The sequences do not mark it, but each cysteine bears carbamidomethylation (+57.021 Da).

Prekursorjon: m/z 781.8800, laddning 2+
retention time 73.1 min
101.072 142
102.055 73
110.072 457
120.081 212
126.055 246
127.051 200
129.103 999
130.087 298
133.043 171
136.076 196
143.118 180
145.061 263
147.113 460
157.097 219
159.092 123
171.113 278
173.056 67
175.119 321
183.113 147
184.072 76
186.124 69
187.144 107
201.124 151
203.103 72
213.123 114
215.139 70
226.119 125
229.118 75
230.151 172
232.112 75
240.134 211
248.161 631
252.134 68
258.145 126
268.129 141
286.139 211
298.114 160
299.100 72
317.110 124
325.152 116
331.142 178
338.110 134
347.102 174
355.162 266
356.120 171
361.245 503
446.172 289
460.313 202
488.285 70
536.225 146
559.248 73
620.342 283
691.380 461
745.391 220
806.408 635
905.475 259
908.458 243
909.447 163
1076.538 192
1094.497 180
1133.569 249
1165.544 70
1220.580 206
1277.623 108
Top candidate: GDLGSGGNVDACVITK, high
Chemical formula: C63H107N19O25S
Error: +3.1 ppm
Protein match: Proteasome subunit beta type-10 (PSMB10, P40306)
Location: 204-219
Precursor neutral mass: 1561.745 Da
Order not shown by the fragments: G1-D2, G4-S5, G7-N8
Marked peaks:
147.113 → y1
248.161 → y2
361.245 → y3
460.313 → y4
620.342 → y5
691.380 → y6
806.408 → y7
905.475 → y8
1076.538 → y10
1133.569 → y11
1277.623 → y13
173.056 → b2
286.139 → b3
129.103 → y1-H2O
130.087 → y1-NH3
230.151 → y2-H2O
268.129 → b3-H2O
325.152 → b4-H2O
145.061 → a2
258.145 → a3
143.118 → int. LG-CO
171.113 → int. LG
187.144 → int. IT-CO
201.124 → int. DL-CO
215.139 → int. IT
229.118 → int. DL
331.142 → int. ACV
347.102 → int. DAC
446.172 → int. VDAC
133.043 → immonium C(cam)

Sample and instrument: The biological source of the sample is Homo sapiens. Experimental condition: material: peripheral blood mononuclear cells; treatment: inflammatory stimulation; extract: cytoplasmic protein fraction; method: Q Exactive, shotgun LC-MS/MS. Fragmentation | HCD.